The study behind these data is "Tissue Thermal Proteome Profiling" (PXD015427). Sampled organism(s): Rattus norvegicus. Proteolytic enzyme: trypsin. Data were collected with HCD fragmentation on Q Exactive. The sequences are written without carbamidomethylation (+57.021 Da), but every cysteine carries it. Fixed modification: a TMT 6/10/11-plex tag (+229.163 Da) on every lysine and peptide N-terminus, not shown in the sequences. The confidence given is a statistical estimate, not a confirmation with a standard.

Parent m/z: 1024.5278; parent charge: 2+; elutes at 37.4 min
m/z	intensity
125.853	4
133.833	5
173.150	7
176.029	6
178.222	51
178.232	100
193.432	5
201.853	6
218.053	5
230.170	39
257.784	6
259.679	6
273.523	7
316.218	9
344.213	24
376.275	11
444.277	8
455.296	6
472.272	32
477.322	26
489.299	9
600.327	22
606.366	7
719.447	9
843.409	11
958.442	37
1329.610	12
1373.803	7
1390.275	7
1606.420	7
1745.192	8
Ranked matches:
#1 NQQQDDIEELETK (near certain)
Modifications: only the fixed ones | Intensity explained: 49% | Precursor neutral mass: 2047.041 Da
Identified fragments: 230.17 is intact tag, 316.22 is a1, 344.21 is b1, 376.28 is y1, 444.28 is a2, 472.27 is b2, 477.32 is y2, 600.33 is b3, 606.37 is y3, 719.45 is y4, 843.41 is b5, 958.44 is b6, 1329.61 is b9